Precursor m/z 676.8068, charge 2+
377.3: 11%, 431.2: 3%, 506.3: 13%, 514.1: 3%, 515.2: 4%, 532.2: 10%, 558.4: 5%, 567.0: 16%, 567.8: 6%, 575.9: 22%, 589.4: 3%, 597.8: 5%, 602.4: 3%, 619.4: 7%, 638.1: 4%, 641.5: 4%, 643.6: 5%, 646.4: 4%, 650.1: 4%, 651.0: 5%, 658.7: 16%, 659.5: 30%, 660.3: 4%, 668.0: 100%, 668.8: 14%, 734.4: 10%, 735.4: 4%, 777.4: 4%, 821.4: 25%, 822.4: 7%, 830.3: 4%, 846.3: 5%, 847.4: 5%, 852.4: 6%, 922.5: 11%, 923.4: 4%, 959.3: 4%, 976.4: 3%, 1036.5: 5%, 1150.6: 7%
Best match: AMNNTSDLETTR
Estimated confidence: 99%
Could also be: none in contention
Molecular formula: C52H89N17O23S; Error: -3.5 ppm; Neutral mass: 1351.599 Da; Order not shown by the fragments: A1-M2, D7-L8, T10-R12
Ion assignments: y3 377.3; b4 431.2; y4 506.3; b5-NH3 515.2; b5 532.2; y10-H2O^2+ 567.0; y10^2+ 575.9; p-H2O^2+ 668.0; y6 734.4; y6 iso1 735.4; y7 821.4; y7 iso1 822.4; b8-NH3 830.3; b8 847.4; y8 922.5; y8 iso1 923.4; b9-NH3 959.3; b9 976.4; y9 1036.5

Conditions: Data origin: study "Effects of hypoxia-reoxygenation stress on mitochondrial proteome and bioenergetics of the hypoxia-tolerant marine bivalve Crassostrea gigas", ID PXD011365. The sample was sourced from Magallana gigas. Conditions of this sample: material: gill mitochondria; extract: phosphoprotein-enriched mitochondrial proteins. The peptides come from proteins digested with trypsin. Fragmented using CID. The fragment scans are low resolution (about ±0.5 m/z).